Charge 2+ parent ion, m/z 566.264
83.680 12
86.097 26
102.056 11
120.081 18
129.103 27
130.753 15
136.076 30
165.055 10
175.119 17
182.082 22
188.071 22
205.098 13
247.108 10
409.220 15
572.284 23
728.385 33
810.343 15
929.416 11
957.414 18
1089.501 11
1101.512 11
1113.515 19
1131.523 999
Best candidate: (-17.03)-QYERYSFR - fairly confident
PTMs: cyclisation to pyroglutamate on the N-terminus | Formula: C52H70N14O15 | Bond coverage: 5 of 7 | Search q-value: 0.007 | Protein: Cartilage-associated protein (CRTAP, O75718) | Residues: 27-34 | Protein's organism: Homo sapiens | Stretches of unproven order: Q1-E3
Matched peaks:
102.056 → E immonium
120.081 → F immonium
136.076 → Y immonium
175.119 → y1
247.108 → a2
409.220 → y3
572.284 → y4
728.385 → y5
810.343 → b6
929.416 → a7
957.414 → b7
1131.523 → precursor

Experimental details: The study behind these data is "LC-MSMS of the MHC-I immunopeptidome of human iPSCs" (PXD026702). Taxon: Homo sapiens. The peptides were analyzed without enzymatic digestion. Spectra from Q Exactive HF.